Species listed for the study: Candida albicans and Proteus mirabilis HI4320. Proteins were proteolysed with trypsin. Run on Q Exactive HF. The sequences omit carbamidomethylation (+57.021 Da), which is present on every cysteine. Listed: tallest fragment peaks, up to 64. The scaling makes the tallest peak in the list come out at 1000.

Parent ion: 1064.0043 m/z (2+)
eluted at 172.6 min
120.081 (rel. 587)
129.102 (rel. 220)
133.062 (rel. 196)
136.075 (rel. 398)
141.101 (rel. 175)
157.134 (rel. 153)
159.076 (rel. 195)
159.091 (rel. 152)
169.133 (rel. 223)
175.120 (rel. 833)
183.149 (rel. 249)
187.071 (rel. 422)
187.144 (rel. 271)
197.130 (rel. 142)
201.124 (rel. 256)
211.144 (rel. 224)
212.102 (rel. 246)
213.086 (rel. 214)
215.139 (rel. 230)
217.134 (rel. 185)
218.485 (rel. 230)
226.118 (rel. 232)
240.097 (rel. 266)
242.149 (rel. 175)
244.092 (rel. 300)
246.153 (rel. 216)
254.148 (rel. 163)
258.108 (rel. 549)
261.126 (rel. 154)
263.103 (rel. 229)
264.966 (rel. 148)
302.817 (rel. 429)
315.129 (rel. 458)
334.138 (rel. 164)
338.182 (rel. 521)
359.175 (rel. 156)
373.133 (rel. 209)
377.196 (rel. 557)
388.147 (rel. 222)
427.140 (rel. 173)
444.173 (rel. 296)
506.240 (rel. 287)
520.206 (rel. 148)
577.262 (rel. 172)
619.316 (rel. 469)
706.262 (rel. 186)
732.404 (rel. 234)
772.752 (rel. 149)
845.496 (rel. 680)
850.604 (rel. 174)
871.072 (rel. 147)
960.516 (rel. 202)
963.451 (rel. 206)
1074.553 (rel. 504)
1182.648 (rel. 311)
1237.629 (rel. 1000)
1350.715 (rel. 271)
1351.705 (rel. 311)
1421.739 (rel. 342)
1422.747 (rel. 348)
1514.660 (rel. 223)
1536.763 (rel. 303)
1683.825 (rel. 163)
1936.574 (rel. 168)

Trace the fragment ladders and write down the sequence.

The 2+ precursor ion, m/z 1064.0043, has neutral mass 2125.994 Da.

With water plus a proton (19.018) as the starting point, the y ladder from the C-terminus reads:
y1 175.120: +156.102 = R
y2 246.153: +71.033 = A
y3 377.196: +131.043 = M
y4 506.240: +129.044 = E
y5 619.316: +113.076 = L/I
y6 732.404: +113.088 = L/I
y7 845.496: +113.092 = L/I
y8 960.516: +115.020 = D
y9 1074.553: +114.037 = N
y10 1237.629: +163.076 = Y
y11 1350.715: +113.086 = L/I
y12 1421.739: +71.024 = A
y13 1536.763: +115.024 = D
y14 1683.825: +147.062 = F
The gap from the last y ion to the whole peptide (MH+) is 443.18, which corresponds to a gap (residues unknown)

Take a proton (1.007) as the start and read the b series from the N-terminus:
b 187.071: +186.064 = a gap (could be W, or A + D, or E + G, in either order)
b 315.129: +128.058 = Q
b 444.173: +129.044 = E
b 706.262: +262.089 = a gap (could be D + F, or M + M, in either order)

Reading, N- to C-terminus: [186.064 Da]QEFDALYNDLLLEMAR (unresolved stretches are given as masses). Each L may be isoleucine.

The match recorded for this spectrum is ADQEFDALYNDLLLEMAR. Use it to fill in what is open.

AD weighs 186.064, for the gap of 186.064.
Whole peptide: calculated 2125.999 Da, measured 2125.994.

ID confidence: 0.99
Peak annotations:
- 175.120: y1 +R
- 246.153: y2 +A
- 377.196: y3 +M
- 506.240: y4 +E
- 619.316: y5 +L
- 732.404: y6 +L
- 845.496: y7 +L
- 960.516: y8 +D
- 1074.553: y9 +N
- 1237.629: y10 +Y
- 1350.715: y11 +L
- 1421.739: y12 +A
- 1536.763: y13 +D
- 1683.825: y14 +F
- 187.071: b2 +AD
- 315.129: b3 +Q
- 444.173: b4 +E
- 706.262: b6 +FD
- 427.140: b4-NH3
- 159.076: a2
- 240.097: internal QE-H2O
- 244.092: internal DQ
- 258.108: internal QE
- 263.103: internal FD
- 334.138: internal FDA
- 373.133: internal DQE
- 520.206: internal DQEF
- 120.081: imm. F
- 136.075: imm. Y
- 1422.747: y12 iso1